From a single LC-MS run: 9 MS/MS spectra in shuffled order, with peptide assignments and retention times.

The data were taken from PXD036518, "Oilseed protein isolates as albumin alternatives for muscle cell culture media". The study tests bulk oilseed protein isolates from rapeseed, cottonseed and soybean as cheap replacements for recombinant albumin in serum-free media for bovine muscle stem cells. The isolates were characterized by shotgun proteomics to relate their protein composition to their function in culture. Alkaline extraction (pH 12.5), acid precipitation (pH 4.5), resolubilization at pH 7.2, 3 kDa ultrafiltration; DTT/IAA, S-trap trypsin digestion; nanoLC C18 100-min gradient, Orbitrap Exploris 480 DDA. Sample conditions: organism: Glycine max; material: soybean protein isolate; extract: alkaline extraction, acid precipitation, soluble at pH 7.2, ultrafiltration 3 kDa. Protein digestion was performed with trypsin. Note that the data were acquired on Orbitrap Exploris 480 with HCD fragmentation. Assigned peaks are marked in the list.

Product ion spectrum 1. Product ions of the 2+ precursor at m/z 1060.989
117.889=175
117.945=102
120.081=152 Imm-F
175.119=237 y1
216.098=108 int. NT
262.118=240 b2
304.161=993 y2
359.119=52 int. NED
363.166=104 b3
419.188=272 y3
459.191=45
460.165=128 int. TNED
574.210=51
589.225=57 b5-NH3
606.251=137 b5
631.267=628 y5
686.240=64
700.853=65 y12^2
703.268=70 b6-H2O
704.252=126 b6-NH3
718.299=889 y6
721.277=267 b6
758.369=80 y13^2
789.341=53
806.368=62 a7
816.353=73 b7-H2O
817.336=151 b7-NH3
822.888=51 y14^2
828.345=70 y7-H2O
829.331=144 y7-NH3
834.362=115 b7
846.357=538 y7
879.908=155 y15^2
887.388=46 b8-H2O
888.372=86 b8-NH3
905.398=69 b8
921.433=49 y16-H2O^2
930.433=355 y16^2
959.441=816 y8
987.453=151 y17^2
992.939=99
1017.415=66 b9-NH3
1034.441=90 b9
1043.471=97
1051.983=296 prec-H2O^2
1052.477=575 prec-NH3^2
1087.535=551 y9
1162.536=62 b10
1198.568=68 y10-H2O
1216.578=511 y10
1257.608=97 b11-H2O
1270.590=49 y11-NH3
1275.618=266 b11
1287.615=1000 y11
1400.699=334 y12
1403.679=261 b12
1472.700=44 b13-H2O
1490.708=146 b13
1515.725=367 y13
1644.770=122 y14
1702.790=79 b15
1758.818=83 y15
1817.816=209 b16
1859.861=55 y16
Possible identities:
  FNTNEDIAEKLQSPDDER - 0.99
Eluted at 42.4 min

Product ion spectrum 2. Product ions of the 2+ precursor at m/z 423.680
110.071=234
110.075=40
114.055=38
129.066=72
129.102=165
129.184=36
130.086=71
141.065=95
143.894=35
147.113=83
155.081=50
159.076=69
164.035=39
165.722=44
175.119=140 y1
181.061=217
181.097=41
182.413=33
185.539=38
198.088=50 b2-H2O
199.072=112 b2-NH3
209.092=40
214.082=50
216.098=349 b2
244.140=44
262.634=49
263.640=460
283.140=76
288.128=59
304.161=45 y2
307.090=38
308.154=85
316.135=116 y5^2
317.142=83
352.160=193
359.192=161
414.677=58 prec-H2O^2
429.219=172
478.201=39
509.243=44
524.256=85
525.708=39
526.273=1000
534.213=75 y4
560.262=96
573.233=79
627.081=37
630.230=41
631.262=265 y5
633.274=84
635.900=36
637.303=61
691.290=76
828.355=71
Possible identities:
  QSPDDER - 0.90
Eluted at 14.0 min

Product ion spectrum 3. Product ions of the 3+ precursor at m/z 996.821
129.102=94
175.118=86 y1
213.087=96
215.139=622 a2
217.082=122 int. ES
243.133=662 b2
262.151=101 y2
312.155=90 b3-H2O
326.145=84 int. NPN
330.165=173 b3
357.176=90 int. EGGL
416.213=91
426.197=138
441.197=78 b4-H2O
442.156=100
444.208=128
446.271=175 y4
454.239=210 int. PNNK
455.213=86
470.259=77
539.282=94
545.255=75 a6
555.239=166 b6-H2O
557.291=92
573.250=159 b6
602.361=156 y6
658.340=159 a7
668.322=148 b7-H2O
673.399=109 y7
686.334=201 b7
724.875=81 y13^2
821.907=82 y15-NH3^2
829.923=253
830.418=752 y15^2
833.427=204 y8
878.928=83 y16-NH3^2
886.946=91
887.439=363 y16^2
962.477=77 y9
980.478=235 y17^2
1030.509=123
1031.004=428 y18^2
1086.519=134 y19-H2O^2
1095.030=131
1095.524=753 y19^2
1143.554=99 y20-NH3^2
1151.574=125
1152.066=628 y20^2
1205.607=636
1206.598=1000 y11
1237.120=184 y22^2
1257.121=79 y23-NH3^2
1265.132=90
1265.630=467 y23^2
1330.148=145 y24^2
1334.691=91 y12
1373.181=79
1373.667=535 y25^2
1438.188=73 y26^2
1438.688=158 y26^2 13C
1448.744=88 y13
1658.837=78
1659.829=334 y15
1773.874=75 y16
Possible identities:
  IESEGGLIETWNPNNKPFQ(deam)C(cam)AGVALSR - 0.98
Eluted at 55.0 min

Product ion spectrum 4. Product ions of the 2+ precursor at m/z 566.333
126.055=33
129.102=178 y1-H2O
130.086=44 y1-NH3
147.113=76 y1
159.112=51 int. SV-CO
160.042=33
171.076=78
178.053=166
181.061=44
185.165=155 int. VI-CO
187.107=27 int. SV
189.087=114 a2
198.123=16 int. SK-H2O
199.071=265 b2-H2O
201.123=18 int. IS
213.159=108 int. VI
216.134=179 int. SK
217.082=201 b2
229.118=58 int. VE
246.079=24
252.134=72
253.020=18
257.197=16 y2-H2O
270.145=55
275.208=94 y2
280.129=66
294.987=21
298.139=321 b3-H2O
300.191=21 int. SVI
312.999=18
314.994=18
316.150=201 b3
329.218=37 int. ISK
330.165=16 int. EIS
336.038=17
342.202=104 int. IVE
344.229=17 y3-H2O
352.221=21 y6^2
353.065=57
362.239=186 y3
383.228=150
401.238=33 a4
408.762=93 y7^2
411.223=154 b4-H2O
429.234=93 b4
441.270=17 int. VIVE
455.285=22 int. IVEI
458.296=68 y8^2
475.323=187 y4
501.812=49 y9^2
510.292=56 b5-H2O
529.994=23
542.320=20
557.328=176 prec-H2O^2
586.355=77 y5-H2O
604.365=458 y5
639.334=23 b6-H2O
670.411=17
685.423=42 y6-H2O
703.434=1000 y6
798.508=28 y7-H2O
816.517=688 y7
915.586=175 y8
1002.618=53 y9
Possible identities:
  ESVIVEISKK - 0.99
Eluted at 36.6 min

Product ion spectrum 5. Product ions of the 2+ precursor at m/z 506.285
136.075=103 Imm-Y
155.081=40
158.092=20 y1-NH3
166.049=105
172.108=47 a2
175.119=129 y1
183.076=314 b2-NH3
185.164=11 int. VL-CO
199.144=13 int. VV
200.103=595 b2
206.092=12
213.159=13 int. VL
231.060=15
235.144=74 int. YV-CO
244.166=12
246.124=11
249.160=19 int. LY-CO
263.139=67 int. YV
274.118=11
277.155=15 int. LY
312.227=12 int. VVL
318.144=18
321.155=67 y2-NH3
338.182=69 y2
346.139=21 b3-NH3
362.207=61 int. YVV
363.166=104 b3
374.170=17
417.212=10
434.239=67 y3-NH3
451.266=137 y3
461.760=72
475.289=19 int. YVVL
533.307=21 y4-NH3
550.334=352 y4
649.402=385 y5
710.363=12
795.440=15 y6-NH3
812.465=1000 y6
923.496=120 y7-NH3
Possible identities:
  AQYVVLYR - 0.99
Eluted at 42.9 min

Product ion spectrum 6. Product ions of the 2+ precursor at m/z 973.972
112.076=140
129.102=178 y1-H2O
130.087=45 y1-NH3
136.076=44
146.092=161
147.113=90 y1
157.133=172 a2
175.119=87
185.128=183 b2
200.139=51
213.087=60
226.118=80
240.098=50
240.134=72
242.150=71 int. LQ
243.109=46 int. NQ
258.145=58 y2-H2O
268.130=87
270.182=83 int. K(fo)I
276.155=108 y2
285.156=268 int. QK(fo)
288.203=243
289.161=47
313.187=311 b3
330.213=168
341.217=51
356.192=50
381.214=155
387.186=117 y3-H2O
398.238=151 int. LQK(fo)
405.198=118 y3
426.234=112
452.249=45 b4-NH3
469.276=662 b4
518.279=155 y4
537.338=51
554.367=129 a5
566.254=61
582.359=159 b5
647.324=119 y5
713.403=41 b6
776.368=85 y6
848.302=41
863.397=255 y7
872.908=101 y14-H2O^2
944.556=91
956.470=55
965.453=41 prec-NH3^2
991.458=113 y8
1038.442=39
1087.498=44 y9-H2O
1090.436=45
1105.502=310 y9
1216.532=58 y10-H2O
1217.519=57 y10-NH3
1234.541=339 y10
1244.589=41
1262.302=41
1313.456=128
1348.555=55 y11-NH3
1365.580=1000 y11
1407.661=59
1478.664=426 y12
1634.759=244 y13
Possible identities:
  ALQK(fo)IMENQSEELEEK - 0.90
Eluted at 45.8 min

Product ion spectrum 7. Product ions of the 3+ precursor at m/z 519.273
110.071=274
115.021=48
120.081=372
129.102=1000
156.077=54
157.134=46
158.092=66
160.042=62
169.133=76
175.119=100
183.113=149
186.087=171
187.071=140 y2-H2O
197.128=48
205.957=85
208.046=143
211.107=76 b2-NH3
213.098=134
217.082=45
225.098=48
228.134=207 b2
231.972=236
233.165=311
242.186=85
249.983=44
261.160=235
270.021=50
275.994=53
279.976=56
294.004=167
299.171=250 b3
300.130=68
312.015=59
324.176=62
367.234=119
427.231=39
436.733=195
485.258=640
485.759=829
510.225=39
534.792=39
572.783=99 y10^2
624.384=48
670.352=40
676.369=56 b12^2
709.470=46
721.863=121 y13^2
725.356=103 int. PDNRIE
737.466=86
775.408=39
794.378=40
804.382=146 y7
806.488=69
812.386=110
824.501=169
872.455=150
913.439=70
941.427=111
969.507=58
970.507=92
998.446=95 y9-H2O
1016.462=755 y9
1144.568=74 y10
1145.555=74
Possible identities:
  LNALKPDNRIESEG - 0.99
Eluted at 35.4 min

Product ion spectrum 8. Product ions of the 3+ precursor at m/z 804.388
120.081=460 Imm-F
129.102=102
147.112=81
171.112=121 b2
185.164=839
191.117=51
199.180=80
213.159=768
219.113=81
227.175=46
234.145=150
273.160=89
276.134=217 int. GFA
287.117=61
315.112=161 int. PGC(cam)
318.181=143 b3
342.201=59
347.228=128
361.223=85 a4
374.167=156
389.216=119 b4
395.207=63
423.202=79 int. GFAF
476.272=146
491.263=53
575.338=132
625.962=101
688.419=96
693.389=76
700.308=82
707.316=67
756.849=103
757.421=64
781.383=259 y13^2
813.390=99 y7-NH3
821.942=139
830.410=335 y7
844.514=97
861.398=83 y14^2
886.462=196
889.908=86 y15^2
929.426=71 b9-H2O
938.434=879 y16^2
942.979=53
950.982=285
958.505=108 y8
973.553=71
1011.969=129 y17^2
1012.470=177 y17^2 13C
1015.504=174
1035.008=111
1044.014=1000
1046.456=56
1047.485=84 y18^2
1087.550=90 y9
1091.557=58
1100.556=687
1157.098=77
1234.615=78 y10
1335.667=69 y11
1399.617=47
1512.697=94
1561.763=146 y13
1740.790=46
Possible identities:
  IGFAFPGC(cam)PETFEKPQQQSSR - 0.99
Eluted at 49.6 min

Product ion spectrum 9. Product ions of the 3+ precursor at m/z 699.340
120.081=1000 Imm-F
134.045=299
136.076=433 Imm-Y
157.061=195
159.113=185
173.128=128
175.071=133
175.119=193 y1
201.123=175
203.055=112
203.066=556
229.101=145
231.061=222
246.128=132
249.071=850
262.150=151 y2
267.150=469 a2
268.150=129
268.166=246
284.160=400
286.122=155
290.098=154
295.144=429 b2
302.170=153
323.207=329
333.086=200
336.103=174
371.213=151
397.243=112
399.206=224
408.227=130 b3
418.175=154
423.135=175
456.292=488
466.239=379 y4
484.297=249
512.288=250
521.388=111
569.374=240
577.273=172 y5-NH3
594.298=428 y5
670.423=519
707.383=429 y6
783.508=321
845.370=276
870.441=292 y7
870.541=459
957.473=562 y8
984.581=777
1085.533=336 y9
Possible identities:
  FFLSSTEAQQSYLQGFSR - 0.99
Eluted at 57.5 min